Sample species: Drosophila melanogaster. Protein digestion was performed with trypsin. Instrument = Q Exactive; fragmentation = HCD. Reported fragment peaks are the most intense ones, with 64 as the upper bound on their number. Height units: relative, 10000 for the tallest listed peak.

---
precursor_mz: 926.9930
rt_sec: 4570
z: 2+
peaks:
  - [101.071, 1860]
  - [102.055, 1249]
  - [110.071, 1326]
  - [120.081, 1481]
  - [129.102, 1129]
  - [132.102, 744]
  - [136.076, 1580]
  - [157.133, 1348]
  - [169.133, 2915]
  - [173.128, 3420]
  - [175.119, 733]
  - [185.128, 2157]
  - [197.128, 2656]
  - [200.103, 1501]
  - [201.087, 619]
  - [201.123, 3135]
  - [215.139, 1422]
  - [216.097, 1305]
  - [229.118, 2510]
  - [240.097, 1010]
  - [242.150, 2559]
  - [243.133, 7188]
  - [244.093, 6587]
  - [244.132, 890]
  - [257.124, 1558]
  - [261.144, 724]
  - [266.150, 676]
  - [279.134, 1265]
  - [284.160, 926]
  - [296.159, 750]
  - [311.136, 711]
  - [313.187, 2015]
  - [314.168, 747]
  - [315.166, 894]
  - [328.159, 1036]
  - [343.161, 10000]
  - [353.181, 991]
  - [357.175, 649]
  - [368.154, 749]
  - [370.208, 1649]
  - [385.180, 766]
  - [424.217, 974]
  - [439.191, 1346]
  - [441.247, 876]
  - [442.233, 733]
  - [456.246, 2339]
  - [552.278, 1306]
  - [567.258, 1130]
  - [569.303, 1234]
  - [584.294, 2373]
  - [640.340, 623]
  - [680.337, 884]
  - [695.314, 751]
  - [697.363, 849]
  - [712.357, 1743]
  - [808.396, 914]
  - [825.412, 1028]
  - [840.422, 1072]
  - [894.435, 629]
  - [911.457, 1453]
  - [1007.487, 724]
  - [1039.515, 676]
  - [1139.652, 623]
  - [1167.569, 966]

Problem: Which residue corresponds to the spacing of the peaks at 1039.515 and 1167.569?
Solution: A difference of 128.054 is observed; it matches glutamine (Q), residue mass 128.059.

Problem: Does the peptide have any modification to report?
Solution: Nope.

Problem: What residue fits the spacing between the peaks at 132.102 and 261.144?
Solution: Measured gap 129.042 versus residue mass 129.043: a match to glutamate (E).

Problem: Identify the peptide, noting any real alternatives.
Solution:
1. NEVIQQQAQQLQALEL [99%]

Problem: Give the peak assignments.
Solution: 132.102 (y1), 261.144 (y2), 244.093 (b2), 343.161 (b3), 456.246 (b4), 712.357 (b6), 840.422 (b7), 911.457 (b8), 1039.515 (b9), 1167.569 (b10), 243.133 (y2-H2O), 894.435 (b8-NH3), 216.097 (a2), 315.166 (a3), 313.187 (internal LQA), 328.159 (internal QQA), 370.208 (internal IQQ), 385.180 (internal QQQ), 441.247 (internal AQQL), 101.071 (Imm-Q), 102.055 (Imm-E)

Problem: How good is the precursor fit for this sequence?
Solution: The theoretical m/z is 926.9918, which gives an error of +1.3 ppm.

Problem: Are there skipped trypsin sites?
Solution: None.